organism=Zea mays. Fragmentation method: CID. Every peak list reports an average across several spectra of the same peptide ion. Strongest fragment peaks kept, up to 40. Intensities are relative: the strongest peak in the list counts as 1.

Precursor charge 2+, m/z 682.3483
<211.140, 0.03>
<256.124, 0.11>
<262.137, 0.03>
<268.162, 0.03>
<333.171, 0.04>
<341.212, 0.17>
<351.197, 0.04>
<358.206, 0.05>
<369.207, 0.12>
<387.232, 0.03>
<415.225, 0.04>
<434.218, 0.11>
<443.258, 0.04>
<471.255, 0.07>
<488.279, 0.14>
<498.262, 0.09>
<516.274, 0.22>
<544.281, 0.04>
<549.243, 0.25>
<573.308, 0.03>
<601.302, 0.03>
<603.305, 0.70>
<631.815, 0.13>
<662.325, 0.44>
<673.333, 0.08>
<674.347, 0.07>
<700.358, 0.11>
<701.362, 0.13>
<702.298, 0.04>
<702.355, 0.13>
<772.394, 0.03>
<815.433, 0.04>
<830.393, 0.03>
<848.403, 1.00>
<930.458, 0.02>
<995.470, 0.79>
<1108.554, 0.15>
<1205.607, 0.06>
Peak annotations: 211.140 [int PL] | 256.124 [b3] | 262.137 [y2] | 268.162 [int GPL] | 333.171 [y3] | 341.212 [a4] | 351.197 [b4-H2O] | 358.206 [int PLF] | 369.207 [b4] | 415.225 [int GPLF] | 434.218 [y4] | 488.279 [a5] | 498.262 [b5-H2O] | 516.274 [b5] | 544.281 [int PLFW] | 549.243 [y5] | 603.305 [y10^2] | 631.815 [y11^2] | 662.325 [y6] | 673.333 [precursor-H2O^2] | 674.347 [a6] | 702.355 [b6] | 772.394 [int PLFWID] | 815.433 [b7] | 830.393 [y7-H2O] | 848.403 [y7] | 930.458 [b8] | 995.470 [y8] | 1108.554 [y9] | 1205.607 [y10]
Leading candidate: TGPLFWIDTADK
Certainty: 99%
Formula: C64H94N14O19 | Calculated monoisotopic mass: 1362.6820 Da